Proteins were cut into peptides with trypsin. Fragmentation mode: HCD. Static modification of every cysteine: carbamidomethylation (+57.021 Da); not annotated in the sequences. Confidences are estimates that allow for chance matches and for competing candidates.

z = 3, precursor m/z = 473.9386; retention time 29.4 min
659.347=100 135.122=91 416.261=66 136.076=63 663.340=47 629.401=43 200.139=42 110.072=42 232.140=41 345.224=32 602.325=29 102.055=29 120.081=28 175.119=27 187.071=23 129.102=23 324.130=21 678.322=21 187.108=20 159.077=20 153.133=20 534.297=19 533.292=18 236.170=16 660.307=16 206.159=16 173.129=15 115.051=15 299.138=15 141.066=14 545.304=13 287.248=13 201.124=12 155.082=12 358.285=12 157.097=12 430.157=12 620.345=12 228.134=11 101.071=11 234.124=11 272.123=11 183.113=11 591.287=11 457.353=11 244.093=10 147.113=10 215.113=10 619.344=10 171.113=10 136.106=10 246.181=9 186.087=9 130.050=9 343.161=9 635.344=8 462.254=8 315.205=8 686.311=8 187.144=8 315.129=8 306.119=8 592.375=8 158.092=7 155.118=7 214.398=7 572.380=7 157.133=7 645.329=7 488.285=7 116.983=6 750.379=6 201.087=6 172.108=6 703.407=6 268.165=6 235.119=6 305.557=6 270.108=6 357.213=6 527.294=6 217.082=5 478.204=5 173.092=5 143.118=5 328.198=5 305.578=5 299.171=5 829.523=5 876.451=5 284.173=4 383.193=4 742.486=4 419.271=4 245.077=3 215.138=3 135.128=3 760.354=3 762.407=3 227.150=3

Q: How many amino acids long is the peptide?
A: A total of 14 residues.

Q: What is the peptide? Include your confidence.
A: GEHPGLSIGDVAK[+6.0201]K[+6.0201]
Estimated confidence: secure

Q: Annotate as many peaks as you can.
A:
135.122 → y1-H2O
629.401 → y6
110.072 → imm. H
102.055 → imm. E
187.071 → b2
324.130 → b3
678.322 → b7
159.077 → a2
153.133 → y1
660.307 → b7-H2O
287.248 → y2
358.285 → y3
591.287 → b6
457.353 → y4
136.106 → y1-NH3
315.205 → y6(2+)
306.119 → b3-H2O
572.380 → y5
478.204 → b5
829.523 → y8
742.486 → y7

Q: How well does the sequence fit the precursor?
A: Taking 473.9380 as the calculated m/z, the error equals +1.4 ppm.

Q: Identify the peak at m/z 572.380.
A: Ion y5 is the peak at m/z 572.380: the last 5 residues (DVAKK), charge 1+.

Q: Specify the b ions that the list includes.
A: b2, b3, b5, b6 and b7.